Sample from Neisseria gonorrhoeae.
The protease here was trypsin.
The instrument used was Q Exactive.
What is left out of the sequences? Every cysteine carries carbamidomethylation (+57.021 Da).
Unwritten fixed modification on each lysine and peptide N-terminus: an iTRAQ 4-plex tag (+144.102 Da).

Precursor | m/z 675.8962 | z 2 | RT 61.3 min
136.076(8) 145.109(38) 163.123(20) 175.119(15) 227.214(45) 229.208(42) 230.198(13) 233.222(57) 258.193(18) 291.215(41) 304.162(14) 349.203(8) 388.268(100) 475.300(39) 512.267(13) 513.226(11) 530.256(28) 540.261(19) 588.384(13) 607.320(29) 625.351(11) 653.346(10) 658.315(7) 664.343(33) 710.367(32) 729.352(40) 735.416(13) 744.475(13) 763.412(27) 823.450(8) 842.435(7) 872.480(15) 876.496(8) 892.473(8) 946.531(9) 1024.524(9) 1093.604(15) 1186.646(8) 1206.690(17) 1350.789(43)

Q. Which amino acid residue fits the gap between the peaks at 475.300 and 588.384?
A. The difference is 113.084, which corresponds to leucine or isoleucine (L/I), residue mass 113.084.

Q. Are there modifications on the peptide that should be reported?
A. Negative.

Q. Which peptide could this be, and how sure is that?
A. LFSDGVISPK
Reliability: 0.99
Also possible: none found

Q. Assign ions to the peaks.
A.
145.109  whole tag
230.198  a1
258.193  b1
291.215  y1
388.268  y2
475.300  y3
588.384  y4
607.320  b4
664.343  b5
735.416  a6
744.475  y6
763.412  b6
876.496  b7
946.531  y8
1093.604  y9
1350.789  precursor

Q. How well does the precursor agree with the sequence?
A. Theoretical m/z 675.8972; mass error -1.5 ppm.

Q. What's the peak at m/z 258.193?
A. m/z: 258.193 | Ion: b1 | Description: the first residue (L), charge 1+

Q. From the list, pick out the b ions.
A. b1, b4, b5, b6 and b7.

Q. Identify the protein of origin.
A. Type IV pilus assembly protein PilF (pilF, P37094), residues 37 to 46 (other genes whose proteins hold it: 3).